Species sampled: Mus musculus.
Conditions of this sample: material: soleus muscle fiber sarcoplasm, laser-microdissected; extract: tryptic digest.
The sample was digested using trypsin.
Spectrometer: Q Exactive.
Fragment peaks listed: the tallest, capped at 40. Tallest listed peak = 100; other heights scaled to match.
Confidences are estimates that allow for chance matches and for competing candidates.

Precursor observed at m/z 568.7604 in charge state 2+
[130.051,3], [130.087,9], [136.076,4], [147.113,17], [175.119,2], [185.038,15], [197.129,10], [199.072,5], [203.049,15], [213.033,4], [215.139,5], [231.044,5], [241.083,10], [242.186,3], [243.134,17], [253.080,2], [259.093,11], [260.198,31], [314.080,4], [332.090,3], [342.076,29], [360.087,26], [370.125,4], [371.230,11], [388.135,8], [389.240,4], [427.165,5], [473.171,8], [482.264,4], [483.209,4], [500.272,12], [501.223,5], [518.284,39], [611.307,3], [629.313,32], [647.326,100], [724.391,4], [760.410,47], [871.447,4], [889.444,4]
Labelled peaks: 147.113 = y1+; 260.198 = y2+; 389.240 = y3+; 518.284 = y4+; 647.326 = y5+; 760.410 = y6+; 130.087 = y1-NH3+; 242.186 = y2-H2O+; 371.230 = y3-H2O+; 500.272 = y4-H2O+; 629.313 = y5-H2O+; 871.447 = y7-H2O+; 215.139 = int EL-CO; 241.083 = int EE-H2O; 243.134 = int EL; 259.093 = int EE; 370.125 = int EEE-H2O; 388.135 = int EEE; 501.223 = int ELEE
Leading candidate: C[+57.0215]SELEEELK - 0.99
Mods: carbamidomethylation on C1
Calculated monoisotopic mass: 1135.5067 Da
Mass error: -0.4 ppm
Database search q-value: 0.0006
Protein match: Tropomyosin alpha-3 chain (Tpm3, P21107)
Organism: Mus musculus
Residues whose order the peaks leave open: C1-E3